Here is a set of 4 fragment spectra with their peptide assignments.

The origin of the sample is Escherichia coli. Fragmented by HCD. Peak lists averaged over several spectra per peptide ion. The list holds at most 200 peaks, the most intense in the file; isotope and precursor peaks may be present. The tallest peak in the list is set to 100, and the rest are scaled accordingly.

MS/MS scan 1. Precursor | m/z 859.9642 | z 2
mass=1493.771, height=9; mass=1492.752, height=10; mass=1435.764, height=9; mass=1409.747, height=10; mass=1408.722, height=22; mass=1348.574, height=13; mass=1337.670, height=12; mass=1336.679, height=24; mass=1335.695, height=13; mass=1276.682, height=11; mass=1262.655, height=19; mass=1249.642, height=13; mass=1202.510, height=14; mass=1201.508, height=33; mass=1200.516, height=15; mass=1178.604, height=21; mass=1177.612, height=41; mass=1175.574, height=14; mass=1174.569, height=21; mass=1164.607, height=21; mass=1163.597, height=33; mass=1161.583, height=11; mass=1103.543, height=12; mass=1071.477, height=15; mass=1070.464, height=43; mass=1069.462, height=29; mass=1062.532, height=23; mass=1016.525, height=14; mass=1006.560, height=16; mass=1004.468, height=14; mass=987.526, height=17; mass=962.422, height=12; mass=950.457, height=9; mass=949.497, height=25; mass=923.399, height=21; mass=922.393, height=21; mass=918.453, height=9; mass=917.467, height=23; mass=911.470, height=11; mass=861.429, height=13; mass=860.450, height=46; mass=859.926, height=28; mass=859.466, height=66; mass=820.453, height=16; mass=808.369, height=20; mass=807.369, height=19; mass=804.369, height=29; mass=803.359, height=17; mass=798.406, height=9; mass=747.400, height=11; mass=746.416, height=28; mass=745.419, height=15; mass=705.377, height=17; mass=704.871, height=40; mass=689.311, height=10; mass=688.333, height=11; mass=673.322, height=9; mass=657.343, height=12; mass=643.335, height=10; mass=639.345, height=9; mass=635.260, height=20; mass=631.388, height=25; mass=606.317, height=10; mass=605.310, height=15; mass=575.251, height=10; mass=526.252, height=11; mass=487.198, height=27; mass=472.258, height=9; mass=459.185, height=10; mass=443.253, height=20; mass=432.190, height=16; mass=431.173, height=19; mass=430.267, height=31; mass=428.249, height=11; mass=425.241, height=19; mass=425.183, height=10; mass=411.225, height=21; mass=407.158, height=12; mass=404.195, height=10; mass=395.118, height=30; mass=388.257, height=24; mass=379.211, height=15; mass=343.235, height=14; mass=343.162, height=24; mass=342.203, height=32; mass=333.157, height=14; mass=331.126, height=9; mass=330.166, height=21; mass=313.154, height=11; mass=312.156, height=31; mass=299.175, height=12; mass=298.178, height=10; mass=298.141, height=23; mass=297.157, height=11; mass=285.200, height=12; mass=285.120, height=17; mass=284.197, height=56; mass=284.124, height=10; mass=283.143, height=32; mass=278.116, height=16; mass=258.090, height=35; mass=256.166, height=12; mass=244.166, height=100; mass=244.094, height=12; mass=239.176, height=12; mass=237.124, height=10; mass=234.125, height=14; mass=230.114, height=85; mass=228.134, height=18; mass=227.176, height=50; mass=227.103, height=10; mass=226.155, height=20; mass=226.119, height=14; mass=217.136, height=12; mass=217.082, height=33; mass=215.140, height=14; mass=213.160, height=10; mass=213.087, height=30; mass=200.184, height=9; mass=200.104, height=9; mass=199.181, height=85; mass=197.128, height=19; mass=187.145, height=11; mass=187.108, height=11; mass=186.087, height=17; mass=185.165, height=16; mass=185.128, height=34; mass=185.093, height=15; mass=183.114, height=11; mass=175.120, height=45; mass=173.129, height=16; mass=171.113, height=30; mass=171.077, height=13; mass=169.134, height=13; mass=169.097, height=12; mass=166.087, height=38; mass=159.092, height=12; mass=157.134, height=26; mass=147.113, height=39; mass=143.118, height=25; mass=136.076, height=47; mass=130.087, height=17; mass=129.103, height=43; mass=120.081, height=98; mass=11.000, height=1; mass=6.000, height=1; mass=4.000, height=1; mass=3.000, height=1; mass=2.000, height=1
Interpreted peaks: 129.103 [y1-H2O+] | 130.087 [y1-NH3+] | 136.076 [Y immonium] | 147.113 [y1+] | 199.181 [a2+] | 200.184 [a2+ 13C] | 226.155 [y2-H2O+] | 227.176 [b2+] | 244.166 [y2+] | 312.156 [int LDT-H2O] | 313.154 [int LDT-H2O 13C] | 330.166 [int LDT] | 342.203 [b3+] | 343.235 [y3+] | 407.158 [int ENY] | 425.241 [b4-H2O+] | 430.267 [y4+] | 431.173 [int DTVD] | 443.253 [b4+] | 639.345 [b6-H2O+] | 657.343 [b6+] | 820.453 [y7+] | 949.497 [y8+] | 1177.612 [y10+] | 1178.604 [y10+ 13C] | 1276.682 [y11+] | 1492.752 [y13+] | 1493.771 [y13+ 13C]
What it could be:
* ILDTVDIENYISVPK (prob. 99%)
Backbone bonds with an ion: 11 of 14
Source protein: Alkyl hydroperoxide reductase subunit F (ahpF, P35340)
Taxon: Escherichia coli
Stretches of unproven order: N9-I11

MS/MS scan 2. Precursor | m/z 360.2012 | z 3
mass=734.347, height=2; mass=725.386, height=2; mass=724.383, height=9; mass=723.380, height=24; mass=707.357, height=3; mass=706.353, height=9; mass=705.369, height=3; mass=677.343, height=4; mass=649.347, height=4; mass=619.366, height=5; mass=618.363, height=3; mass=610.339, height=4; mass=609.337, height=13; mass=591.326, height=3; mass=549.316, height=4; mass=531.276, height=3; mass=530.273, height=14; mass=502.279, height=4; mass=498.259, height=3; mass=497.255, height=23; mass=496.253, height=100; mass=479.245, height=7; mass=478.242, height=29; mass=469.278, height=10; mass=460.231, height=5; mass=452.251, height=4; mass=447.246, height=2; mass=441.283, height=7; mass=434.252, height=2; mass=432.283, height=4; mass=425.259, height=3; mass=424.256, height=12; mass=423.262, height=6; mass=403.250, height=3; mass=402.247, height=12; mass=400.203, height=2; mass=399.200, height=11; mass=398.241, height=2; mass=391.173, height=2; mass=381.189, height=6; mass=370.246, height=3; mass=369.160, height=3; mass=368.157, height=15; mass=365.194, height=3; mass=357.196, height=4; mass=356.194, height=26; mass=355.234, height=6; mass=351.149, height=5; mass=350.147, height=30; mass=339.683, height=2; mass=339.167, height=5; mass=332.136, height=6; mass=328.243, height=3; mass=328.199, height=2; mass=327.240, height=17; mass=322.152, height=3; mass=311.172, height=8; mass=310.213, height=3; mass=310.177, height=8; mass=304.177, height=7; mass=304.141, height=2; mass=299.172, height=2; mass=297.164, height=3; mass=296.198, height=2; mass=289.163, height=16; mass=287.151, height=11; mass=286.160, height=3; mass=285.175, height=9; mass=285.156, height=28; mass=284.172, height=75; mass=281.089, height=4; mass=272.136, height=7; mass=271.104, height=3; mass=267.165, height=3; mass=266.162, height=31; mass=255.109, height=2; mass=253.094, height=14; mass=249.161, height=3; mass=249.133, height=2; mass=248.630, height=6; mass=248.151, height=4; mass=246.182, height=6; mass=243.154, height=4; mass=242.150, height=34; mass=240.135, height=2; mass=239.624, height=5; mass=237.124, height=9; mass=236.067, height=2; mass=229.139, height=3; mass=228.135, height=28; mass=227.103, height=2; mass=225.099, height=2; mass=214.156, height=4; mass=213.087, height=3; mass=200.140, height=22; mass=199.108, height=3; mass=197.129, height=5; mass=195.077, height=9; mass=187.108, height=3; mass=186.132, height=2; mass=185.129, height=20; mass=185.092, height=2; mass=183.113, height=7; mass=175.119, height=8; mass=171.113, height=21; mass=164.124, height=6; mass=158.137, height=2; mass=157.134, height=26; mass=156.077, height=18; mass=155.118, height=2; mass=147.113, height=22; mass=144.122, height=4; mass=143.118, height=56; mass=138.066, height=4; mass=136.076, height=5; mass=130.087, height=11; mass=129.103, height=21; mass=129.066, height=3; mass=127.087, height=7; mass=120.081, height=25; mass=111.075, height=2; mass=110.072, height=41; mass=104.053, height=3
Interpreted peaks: 110.072 [H immonium] | 111.075 [H immonium 13C] | 129.103 [y1-H2O+] | 130.087 [y1-NH3+] | 147.113 [y1+] | 157.134 [a2+] | 158.137 [a2+ 13C] | 185.129 [b2+] | 186.132 [b2+ 13C] | 214.156 [a3+] | 239.624 [y4-H2O++] | 242.150 [b3+] | 243.154 [b3+ 13C] | 248.630 [y4++] | 249.133 [y4++ 13C] | 266.162 [y2-H2O+] | 267.165 [y2-H2O+ 13C] | 284.172 [y2+] | 285.175 [y2+ 13C] | 327.240 [a4+] | 328.243 [a4+ 13C] | 350.147 [int PDH] | 351.149 [int PDH 13C] | 355.234 [b4+] | 381.189 [y3-H2O+] | 399.200 [y3+] | 400.203 [y3+ 13C] | 452.251 [b5-H2O+] | 478.242 [y4-H2O+] | 479.245 [y4-H2O+ 13C] | 496.253 [y4+] | 497.255 [y4+ 13C] | 498.259 [y4+ 13C2] | 591.326 [y5-H2O+] | 609.337 [y5+] | 610.339 [y5+ 13C] | 706.353 [y6-H2O+] | 707.357 [y6-H2O+ 13C]
What it could be:
* IAGIN(+0.98)IPDHK (prob. 99%)
Backbone bonds with an ion: 8 of 9
Source protein: Small ribosomal subunit protein uS13 (rpsM, P0A7S9)
Taxon: Escherichia coli
Stretches of unproven order: I1-A2

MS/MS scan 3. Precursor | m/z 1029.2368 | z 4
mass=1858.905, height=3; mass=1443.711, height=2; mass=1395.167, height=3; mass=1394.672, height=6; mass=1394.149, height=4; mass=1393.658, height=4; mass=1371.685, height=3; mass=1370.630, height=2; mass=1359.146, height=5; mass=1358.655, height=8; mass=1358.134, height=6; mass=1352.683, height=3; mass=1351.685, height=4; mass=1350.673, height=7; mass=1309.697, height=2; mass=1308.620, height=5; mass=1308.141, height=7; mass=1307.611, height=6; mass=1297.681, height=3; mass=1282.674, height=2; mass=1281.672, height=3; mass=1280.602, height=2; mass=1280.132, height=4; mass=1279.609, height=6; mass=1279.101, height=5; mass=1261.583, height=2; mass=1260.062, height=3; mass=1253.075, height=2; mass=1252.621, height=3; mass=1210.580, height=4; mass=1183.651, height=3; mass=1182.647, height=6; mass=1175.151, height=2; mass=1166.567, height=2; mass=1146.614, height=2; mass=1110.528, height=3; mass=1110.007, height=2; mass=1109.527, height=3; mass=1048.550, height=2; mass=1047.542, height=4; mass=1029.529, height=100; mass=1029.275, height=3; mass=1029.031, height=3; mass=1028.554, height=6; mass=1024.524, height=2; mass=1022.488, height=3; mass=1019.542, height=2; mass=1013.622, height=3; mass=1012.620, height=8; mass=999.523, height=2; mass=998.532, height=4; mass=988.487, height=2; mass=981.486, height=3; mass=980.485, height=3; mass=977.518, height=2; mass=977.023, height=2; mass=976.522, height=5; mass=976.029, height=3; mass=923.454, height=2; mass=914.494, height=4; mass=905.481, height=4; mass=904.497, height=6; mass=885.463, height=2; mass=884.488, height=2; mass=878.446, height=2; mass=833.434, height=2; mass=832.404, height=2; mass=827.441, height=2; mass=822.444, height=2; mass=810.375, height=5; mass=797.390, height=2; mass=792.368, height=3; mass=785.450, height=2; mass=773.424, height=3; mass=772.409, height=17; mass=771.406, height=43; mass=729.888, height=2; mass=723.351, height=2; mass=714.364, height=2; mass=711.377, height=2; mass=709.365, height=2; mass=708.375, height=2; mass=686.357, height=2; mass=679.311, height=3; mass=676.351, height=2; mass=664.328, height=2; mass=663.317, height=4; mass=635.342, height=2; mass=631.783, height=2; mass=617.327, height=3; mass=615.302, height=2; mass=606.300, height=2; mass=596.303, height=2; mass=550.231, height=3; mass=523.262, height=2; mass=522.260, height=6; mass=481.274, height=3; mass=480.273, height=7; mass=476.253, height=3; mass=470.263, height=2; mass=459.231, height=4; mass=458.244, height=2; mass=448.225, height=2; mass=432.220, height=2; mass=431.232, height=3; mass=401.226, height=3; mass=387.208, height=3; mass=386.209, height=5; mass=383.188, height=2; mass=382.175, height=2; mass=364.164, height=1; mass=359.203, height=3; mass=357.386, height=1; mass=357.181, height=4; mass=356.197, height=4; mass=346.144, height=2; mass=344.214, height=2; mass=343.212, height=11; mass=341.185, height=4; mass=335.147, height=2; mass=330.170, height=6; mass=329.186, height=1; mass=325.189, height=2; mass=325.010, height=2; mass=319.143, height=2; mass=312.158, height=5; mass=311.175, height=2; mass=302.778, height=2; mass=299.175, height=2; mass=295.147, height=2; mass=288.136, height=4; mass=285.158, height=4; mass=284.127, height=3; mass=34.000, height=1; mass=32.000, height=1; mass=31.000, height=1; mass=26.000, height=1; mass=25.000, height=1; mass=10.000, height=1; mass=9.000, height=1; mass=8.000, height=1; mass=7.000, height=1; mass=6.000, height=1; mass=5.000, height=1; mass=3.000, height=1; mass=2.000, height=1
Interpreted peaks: 284.127 [int GPE] | 295.147 [int FF] | 299.175 [int ALN] | 312.158 [b3-H2O+] | 325.189 [int NIP] | 329.186 [int VATG] | 330.170 [b3+] | 343.212 [y3+] | 344.214 [y3+ 13C] | 357.181 [int GELG] | 364.164 [int SFF-H2O] | 382.175 [int SFF] | 386.209 [y7++] | 459.231 [b4-H2O+] | 480.273 [y4+] | 481.274 [y4+ 13C] | 606.300 [b5-H2O+] | 617.327 [y5+] | 663.317 [b6-H2O+] | 664.328 [b6-H2O+ 13C] | 714.364 [y13-NH3++] | 771.406 [y7+] | 772.409 [y7+ 13C] | 773.424 [y7+ 13C2] | 792.368 [b7-H2O+] | 810.375 [b7+] | 884.488 [y8+] | 905.481 [b8-H2O+] | 923.454 [b8+] | 980.485 [b9+] | 981.486 [y9-NH3+] | 998.532 [y9+] | 999.523 [y9+ 13C] | 1109.527 [b10-H2O+] | 1110.007 [y19++] | 1110.528 [y19++ 13C] | 1166.567 [y20++] | 1182.647 [y11+] | 1183.651 [y11+ 13C] | 1210.580 [b11-H2O+] | 1297.681 [y12+] | 1308.141 [y23++] | 1309.697 [b12-H2O+] | 1358.655 [y24++] | 1359.146 [y24++ 13C] | 1443.711 [y26++]
What it could be:
* IESFFGELGFTVATGPEIEDDYHN(+0.98)FDALNIPGHHPAR (prob. 90%)
Backbone bonds with an ion: 17 of 36
Source protein: Phenylalanine--tRNA ligase alpha subunit (pheS, P08312)
Taxon: Escherichia coli
Stretches of unproven order: I1-S3, F4-E7, F10-T11, V12-A13, G15-E17, E19-F25, A27-L28, P31-G32, P35-R37

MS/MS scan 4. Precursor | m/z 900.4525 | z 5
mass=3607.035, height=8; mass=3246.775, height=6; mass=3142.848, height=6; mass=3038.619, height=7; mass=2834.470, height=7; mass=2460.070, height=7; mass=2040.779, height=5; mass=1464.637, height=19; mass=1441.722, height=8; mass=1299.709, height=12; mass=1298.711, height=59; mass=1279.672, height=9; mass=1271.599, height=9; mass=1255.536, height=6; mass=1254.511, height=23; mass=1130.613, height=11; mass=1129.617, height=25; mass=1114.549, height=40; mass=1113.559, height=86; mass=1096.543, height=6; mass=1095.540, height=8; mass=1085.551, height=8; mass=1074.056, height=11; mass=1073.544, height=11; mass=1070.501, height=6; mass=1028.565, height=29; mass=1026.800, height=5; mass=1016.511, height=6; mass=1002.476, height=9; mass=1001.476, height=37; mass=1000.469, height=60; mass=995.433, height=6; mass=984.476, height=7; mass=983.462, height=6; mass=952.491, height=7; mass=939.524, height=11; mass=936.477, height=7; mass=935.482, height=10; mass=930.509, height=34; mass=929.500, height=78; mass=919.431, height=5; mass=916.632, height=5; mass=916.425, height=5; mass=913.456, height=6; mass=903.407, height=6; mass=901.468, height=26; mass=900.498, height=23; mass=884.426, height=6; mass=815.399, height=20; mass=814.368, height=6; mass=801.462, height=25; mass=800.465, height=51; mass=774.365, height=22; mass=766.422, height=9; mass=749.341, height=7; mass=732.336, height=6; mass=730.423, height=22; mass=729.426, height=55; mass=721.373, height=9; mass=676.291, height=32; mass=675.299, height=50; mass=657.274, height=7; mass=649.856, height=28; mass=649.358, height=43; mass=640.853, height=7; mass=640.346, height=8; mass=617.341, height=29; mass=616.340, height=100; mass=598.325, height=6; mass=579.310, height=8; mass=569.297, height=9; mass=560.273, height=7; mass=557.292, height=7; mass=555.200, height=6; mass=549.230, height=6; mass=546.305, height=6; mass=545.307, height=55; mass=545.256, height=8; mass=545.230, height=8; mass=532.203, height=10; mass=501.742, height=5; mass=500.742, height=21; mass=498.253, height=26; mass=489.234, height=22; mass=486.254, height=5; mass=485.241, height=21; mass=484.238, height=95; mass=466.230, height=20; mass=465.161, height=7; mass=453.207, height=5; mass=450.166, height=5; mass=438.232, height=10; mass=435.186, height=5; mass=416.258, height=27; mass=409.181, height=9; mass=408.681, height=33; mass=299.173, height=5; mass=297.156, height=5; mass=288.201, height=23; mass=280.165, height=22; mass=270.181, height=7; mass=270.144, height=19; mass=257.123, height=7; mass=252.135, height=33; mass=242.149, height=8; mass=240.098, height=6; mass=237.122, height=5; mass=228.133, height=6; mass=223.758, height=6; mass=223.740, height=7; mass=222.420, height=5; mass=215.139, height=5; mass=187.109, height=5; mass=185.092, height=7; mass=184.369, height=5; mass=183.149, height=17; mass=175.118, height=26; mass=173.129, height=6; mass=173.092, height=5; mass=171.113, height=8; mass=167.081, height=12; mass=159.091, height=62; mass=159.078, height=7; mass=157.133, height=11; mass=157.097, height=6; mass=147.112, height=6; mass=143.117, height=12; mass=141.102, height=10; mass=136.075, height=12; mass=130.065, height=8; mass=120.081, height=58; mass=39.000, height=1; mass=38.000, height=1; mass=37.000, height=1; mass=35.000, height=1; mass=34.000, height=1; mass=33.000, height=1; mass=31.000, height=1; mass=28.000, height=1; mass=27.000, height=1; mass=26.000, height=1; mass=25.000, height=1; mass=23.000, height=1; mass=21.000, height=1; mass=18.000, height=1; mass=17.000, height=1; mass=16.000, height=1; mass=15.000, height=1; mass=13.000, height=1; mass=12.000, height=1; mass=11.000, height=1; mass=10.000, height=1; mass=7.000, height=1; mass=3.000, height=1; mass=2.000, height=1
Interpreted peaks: 120.081 [F immonium] | 136.075 [Y immonium] | 157.097 [int PS-CO] | 157.133 [a2+] | 159.078 [int AS] | 167.081 [int PS-H2O] | 173.092 [int AT] | 175.118 [y1+] | 185.092 [int PS] | 228.133 [int VQ] | 242.149 [int QI] | 252.135 [int PAT-H2O] | 257.123 [int QQ] | 270.144 [int PAT] | 288.201 [y2+] | 299.173 [int NAL] | 416.258 [y3+] | 465.161 [int YDAD] | 484.238 [int PSIAD] | 485.241 [int VQQE] | 489.234 [int PLYD] | 498.253 [int PATVE] | 532.203 [int PASM(+15.99)E] | 545.307 [y4+] | 546.305 [y4+ 13C] | 560.273 [int PLYDA] | 569.297 [int PATVEA] | 598.325 [y5-H2O+] | 616.340 [y5+] | 617.341 [y5+ 13C] | 640.346 [y12-H2O++] | 640.853 [y12-H2O++ 13C] | 649.358 [y12++] | 649.856 [y12++ 13C] | 675.299 [int PLYDAD] | 676.291 [int PLYDAD 13C] | 729.426 [y6+] | 730.423 [y6+ 13C] | 800.465 [y7+] | 801.462 [y7+ 13C] | 815.399 [b8+] | 929.500 [y8+] | 930.509 [y8+ 13C] | 935.482 [y17-H2O++] | 936.477 [b10-CH4SO+] | 983.462 [b10-NH3+] | 1000.469 [b10+] | 1001.476 [b10+ 13C] | 1002.476 [b10+ 13C2] | 1028.565 [y9+] | 1085.551 [a11+] | 1095.540 [b11-H2O+] | 1096.543 [b11-H2O+ 13C] | 1113.559 [b11+] | 1114.549 [b11+ 13C] | 1129.617 [y10+] | 1130.613 [y10+ 13C]
What it could be:
* IAPASM(+15.99)EVNALPSIADIPLYDADVQQEEGFPATVEALAEQIR (prob. 90%)
Backbone bonds with an ion: 14 of 41
Source protein: Quinone reductase (chrR, P0AGE6)
Taxon: Escherichia coli
Stretches of unproven order: I1-V8, N9-A10, P12-F30, P31-A32